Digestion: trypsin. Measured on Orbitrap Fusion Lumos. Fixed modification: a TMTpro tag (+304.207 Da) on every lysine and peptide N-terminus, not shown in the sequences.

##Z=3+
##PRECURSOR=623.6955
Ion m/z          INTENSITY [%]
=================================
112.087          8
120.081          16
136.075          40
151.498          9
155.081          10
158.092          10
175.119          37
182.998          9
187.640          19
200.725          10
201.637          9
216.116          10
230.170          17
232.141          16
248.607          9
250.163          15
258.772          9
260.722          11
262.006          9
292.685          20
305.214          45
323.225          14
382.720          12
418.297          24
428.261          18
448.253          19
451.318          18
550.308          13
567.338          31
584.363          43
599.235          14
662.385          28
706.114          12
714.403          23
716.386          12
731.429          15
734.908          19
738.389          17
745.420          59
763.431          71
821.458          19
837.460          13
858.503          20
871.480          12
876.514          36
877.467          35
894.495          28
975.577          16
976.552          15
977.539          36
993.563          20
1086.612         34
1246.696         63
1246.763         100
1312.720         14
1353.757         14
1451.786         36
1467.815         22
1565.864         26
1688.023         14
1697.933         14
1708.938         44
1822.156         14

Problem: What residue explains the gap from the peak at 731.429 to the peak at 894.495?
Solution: The observed gap, 163.066, agrees with the residue mass of tyrosine (Y), 163.063.

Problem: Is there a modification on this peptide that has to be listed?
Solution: No, there is none to report.

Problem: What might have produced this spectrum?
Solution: PPYTIVYFPVRGR
Posterior probability: 99%

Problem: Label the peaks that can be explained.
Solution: 175.119 (y_1), 232.141 (y_2), 584.363 (y_5), 292.685 (y_5^2), 731.429 (y_6), 894.495 (y_7), 993.563 (y_8), 1467.815 (y_12), 662.385 (b_3), 763.431 (b_4), 876.514 (b_5), 975.577 (b_6), 158.092 (y_1-NH3), 567.338 (y_5-NH3), 714.403 (y_6-NH3), 877.467 (y_7-NH3), 745.420 (b_4-H2O), 858.503 (b_5-H2O), 112.087 (imm(R-NH3)), 120.081 (imm(F)), 136.075 (imm(Y)), 305.214 (whole tag)

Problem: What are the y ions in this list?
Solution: y1, y2, y5, y6, y7, y8 and y12.

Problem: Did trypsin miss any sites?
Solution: The number of missed sites is 1: after R11.